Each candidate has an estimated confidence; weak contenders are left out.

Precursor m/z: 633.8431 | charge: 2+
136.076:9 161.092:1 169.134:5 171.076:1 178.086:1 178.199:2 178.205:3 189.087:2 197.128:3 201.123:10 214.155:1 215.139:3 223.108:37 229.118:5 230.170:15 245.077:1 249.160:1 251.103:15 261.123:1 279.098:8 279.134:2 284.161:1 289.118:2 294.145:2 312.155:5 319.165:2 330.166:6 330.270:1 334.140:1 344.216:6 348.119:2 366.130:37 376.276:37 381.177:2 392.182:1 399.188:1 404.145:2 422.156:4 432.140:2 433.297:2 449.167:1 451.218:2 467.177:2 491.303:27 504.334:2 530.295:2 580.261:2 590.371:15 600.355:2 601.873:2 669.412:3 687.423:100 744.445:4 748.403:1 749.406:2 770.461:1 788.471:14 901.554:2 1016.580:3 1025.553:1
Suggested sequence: SYDLTPVDK(+229.16)
Estimated confidence: 99%
Modifications: a TMT 6/10/11-plex tag on K9; Chemical formula: C54[13C]4H92N11[15N]O19; Error: +0.8 ppm; Explained intensity: 86%; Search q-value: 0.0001
Peaks accounted for: 136.076 [imm Y], 169.134 [internal PV-CO], 197.128 [internal PV], 201.123 [internal DL-CO], 215.139 [internal LT], 223.108 [a2+], 229.118 [internal DL], 230.170 [tag ion], 251.103 [b2+], 279.098 [internal YD], 312.155 [internal PVD], 330.166 [internal DLT], 344.216 [y4++], 348.119 [b3-H2O+], 366.130 [b3+], 376.276 [y1+], 392.182 [internal YDL], 491.303 [y2+], 580.261 [b5+], 590.371 [y3+], 669.412 [y4-H2O+], 687.423 [y4+], 770.461 [y5-H2O+], 788.471 [y5+], 901.554 [y6+], 1016.580 [y7+]

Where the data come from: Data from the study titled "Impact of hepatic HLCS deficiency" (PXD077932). Source organism: Mus musculus. Recorded for this sample: run type: fraction series; material: liver; genotype: Hlcs floxed; time: 24 h fasted; tmt mix: eGFP-injected control and iCre-injected Hlcs liver knockout; fraction: 11. The digestion used trypsin. Setup: Orbitrap Fusion Lumos, HCD.